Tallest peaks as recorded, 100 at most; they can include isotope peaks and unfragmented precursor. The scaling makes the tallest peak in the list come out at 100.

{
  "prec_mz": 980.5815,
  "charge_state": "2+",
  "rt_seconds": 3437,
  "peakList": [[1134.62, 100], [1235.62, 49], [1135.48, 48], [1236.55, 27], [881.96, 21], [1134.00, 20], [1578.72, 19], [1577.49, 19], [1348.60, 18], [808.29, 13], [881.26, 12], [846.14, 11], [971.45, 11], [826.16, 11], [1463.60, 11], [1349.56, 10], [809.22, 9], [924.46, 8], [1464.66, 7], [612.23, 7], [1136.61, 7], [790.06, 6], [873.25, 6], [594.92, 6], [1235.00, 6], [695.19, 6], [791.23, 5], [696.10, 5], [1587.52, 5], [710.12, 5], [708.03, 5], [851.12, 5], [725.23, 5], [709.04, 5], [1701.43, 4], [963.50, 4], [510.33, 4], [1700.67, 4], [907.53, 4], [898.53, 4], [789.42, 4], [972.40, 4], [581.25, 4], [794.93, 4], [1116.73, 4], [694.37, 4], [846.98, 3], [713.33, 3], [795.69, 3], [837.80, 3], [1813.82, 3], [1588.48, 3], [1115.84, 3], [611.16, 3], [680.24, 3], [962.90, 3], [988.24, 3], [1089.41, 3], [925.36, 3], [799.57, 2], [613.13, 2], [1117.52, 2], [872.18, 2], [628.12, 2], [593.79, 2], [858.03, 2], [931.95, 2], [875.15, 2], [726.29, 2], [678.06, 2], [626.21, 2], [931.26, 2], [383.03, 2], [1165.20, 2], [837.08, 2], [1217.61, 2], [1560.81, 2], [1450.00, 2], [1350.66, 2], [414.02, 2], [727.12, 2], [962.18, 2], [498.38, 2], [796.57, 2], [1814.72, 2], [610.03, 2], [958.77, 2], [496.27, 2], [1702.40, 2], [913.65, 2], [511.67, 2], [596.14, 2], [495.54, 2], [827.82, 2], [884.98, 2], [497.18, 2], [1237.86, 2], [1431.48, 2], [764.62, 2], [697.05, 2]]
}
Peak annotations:
581.25 y5
694.37 y6 +I
924.46 y8 +ET
1134.62 y10 +PI
1235.62 y11 +T
1348.60 y12 +L
1463.60 y13 +D
1577.49 y14 +N
789.42 y14²⁺
846.14 y15²⁺ +I
881.96 y16²⁺ +A
383.03 b4
612.23 b6 +ND
725.23 b7 +L
826.16 b8 +T
1700.67 b16
1813.82 b17 +L
1217.61 y11-H2O
1560.81 y14-NH3
808.29 b8-H2O
971.45 prec-H2O²⁺
613.13 b6 M+1
726.29 b7 M+1
925.36 y8 M+1
1135.48 y10 M+1
1236.55 y11 M+1
1349.56 y12 M+1
1464.66 y13 M+1
1814.72 b17 M+1
ID: VVAINDLTPIETIAHLLK
Certainty: confident
Mods: none; Formula: C90H154N22O26; Calculated monoisotopic mass: 1959.1405 Da; Share of listed intensity explained: 61%; Cleavages seen: 12 of 17; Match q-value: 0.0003; Taxon: Akkermansia muciniphila; Residues the ladder does not order: P9-I10, E11-T12, A14-L16

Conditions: This sample is of Akkermansia muciniphila ATCC BAA-835 origin. Sample conditions: strain: Muc T (ATCC BAA-835); material: cells; genotype: wild type; medium: basal medium with 0.5% purified mucin; time: 15 h. The proteins had been digested by trypsin. Note that the data were acquired on LTQ Orbitrap with CID fragmentation. Fragment tolerance: 0.5 m/z.